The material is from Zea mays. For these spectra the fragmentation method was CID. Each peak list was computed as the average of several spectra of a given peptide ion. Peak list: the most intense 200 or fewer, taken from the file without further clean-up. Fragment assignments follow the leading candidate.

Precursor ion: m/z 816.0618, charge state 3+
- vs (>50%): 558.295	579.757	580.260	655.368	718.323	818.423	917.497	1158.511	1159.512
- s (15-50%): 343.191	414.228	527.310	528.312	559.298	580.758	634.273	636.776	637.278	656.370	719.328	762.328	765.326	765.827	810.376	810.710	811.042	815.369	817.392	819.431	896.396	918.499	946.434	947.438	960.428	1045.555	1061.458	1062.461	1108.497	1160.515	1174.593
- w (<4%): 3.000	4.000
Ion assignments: 558.295: y5, 718.323: y6 +C[+57.0215], 946.434: y8 +EV, 1061.458: y9 +D, 1158.511: y10 +P, 579.757: y10(2+), 636.776: y11(2+) +N, 765.326: y13(2+) +QE, 896.396: y15(2+) +YV, 960.428: y16(2+) +Q, 343.191: b3 +TLQ, 414.228: b4 +A, 527.310: b5 +L, 655.368: b6 +Q, 818.423: b7 +Y, 917.497: b8 +V, 1045.555: b9 +Q, 1174.593: b10 +E, 810.376: precursor-NH3(3+), 528.312: b5 isotope, 559.298: y5 isotope, 580.260: y10(2+) isotope, 580.758: y10(2+) 2nd isotope, 637.278: y11(2+) isotope, 656.370: b6 isotope, 719.328: y6 isotope, 765.827: y13(2+) isotope, 810.710: precursor-NH3(3+) isotope, 811.042: precursor-NH3(3+) 2nd isotope, 819.431: b7 isotope, 918.499: b8 isotope, 947.438: y8 isotope, 1062.461: y9 isotope, 1159.512: y10 isotope, 1160.515: y10 2nd isotope
Interpretation: TLQALQYVQENPDEVC[+57.0215]PAGWK
Estimated confidence: 0.99
Chemical formula: C108H164N28O35S; Theoretical neutral mass: 2445.1635 Da; Explained intensity: 91%; Order taken from the database: T1-Q3, E14-V15, P17-K21